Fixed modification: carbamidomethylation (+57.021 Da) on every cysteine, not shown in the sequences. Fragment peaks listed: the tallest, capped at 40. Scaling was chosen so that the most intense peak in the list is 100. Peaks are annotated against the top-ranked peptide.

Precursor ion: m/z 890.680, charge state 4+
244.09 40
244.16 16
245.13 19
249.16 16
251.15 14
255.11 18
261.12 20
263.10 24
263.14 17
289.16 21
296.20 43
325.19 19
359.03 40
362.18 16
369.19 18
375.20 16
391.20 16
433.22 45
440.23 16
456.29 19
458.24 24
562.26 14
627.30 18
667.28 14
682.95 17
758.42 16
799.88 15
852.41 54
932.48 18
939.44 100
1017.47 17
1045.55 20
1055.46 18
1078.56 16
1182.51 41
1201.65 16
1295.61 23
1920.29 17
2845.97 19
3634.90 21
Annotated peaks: 433.22 (y4), 627.30 (y6 +GH), 852.41 (y8 +PQ), 939.44 (y9 +S), 1182.51 (y11 +QD), 1295.61 (y12 +L), 245.13 (y2-NH3), 296.20 (b3-H2O), 391.20 (int. NYL), 458.24 (int. TVWA)
Candidate: ITVWALQLTSQDCTQNYLQLQDSPQGHGNSR isolated at M+1 (confidence 55%)
Measured neutral mass: 3558.691 Da (M+1 peak)

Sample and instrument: This one is from Homo sapiens. Conditions of this sample: material: urinary exosomes. Protein digestion was performed with trypsin. Peptide fragmentation: HCD.